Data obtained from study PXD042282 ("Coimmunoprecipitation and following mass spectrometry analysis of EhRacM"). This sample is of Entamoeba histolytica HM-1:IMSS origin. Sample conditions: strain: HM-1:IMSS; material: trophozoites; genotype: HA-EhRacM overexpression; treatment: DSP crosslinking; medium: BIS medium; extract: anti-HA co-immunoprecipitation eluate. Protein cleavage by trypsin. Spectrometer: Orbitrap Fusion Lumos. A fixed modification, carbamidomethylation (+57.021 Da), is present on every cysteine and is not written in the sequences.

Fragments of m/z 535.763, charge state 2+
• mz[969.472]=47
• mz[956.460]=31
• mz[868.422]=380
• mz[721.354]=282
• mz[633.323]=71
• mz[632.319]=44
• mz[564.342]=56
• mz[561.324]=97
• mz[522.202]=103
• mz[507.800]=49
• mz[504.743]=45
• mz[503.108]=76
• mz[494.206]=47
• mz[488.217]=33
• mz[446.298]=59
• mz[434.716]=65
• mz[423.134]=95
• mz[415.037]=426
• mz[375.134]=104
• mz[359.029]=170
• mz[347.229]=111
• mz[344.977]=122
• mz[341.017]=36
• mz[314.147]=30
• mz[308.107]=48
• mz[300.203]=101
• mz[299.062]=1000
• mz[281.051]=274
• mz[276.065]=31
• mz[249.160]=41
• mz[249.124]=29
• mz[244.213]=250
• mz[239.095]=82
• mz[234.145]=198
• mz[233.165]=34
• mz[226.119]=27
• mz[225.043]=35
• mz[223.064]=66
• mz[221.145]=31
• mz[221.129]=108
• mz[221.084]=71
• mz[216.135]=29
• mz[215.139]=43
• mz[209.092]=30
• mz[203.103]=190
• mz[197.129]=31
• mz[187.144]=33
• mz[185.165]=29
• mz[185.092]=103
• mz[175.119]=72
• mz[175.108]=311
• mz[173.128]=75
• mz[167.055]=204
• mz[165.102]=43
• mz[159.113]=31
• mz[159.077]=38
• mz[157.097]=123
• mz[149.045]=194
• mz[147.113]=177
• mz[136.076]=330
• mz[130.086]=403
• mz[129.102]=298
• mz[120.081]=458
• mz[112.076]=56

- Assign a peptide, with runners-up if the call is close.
  TTFCDVISK (99%)

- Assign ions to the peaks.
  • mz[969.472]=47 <y8>
• mz[956.460]=31 <?>
• mz[868.422]=380 <y7>
• mz[721.354]=282 <y6>
• mz[633.323]=71 <?>
• mz[632.319]=44 <?>
• mz[564.342]=56 <?>
• mz[561.324]=97 <y5>
• mz[522.202]=103 <FCDV internal>
• mz[507.800]=49 <?>
• mz[504.743]=45 <?>
• mz[503.108]=76 <?>
• mz[494.206]=47 <?>
• mz[488.217]=33 <CDVI internal>
• mz[446.298]=59 <y4>
• mz[434.716]=65 <y7++>
• mz[423.134]=95 <FCD internal>
• mz[415.037]=426 <?>
• mz[375.134]=104 <CDV internal>
• mz[359.029]=170 <?>
• mz[347.229]=111 <y3>
• mz[344.977]=122 <?>
• mz[341.017]=36 <?>
• mz[314.147]=30 <?>
• mz[308.107]=48 <?>
• mz[300.203]=101 <?>
• mz[299.062]=1000 <?>
• mz[281.051]=274 <?>
• mz[276.065]=31 <?>
• mz[249.160]=41 <?>
• mz[249.124]=29 <?>
• mz[244.213]=250 <?>
• mz[239.095]=82 <?>
• mz[234.145]=198 <y2>
• mz[233.165]=34 <?>
• mz[226.119]=27 <?>
• mz[225.043]=35 <?>
• mz[223.064]=66 <?>
• mz[221.145]=31 <?>
• mz[221.129]=108 <?>
• mz[221.084]=71 <?>
• mz[216.135]=29 <y2-H2O>
• mz[215.139]=43 <y4-NH3++>
• mz[209.092]=30 <?>
• mz[203.103]=190 <b2>
• mz[197.129]=31 <?>
• mz[187.144]=33 <?>
• mz[185.165]=29 <?>
• mz[185.092]=103 <b2-H2O>
• mz[175.119]=72 <?>
• mz[175.108]=311 <a2>
• mz[173.128]=75 <?>
• mz[167.055]=204 <?>
• mz[165.102]=43 <?>
• mz[159.113]=31 <?>
• mz[159.077]=38 <?>
• mz[157.097]=123 <?>
• mz[149.045]=194 <?>
• mz[147.113]=177 <y1>
• mz[136.076]=330 <?>
• mz[130.086]=403 <y1-NH3>
• mz[129.102]=298 <y1-H2O>
• mz[120.081]=458 <imm F>
• mz[112.076]=56 <?>

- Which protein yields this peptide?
  uridine/cytidine kinase (EHI_196580, C4MAI6), residues 24 to 32.

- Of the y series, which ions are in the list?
  y1, y2, y3, y4, y5, y6, y7 and y8.

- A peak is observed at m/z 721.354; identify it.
  That peak, m/z 721.354, is y6: the last 6 residues (CDVISK), charge 1+.

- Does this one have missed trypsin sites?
  None present.